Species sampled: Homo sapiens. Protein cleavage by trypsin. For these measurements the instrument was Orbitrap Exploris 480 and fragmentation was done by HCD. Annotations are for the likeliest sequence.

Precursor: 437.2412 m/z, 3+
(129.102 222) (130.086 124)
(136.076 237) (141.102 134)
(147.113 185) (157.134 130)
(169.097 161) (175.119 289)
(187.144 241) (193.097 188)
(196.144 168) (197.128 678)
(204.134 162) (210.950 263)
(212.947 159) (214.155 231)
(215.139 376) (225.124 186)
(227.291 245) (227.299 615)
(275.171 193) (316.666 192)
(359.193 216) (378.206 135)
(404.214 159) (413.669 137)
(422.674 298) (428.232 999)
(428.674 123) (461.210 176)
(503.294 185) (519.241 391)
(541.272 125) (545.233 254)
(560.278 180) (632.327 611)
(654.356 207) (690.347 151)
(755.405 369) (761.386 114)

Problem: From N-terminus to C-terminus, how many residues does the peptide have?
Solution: 12 residues in total.

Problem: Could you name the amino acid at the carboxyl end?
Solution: Lysine, K.

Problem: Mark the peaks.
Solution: 129.10 -> y1-H2O, 130.09 -> y1-NH3, 141.10 -> a2, 147.11 -> y1, 169.10 -> b2, 275.17 -> y2, 378.21 -> y6++, 541.27 -> y4, 654.36 -> y5, 755.41 -> y6

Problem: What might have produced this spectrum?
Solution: PAVSTVTLEHQK
Reliability: 95%
Close rivals: none

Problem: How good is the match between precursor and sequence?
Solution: Referenced to the computed m/z of 437.2419, the error is -1.5 ppm.

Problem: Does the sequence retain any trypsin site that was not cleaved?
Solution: No site was missed.

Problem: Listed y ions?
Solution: y1, y2, y4, y5 and y6.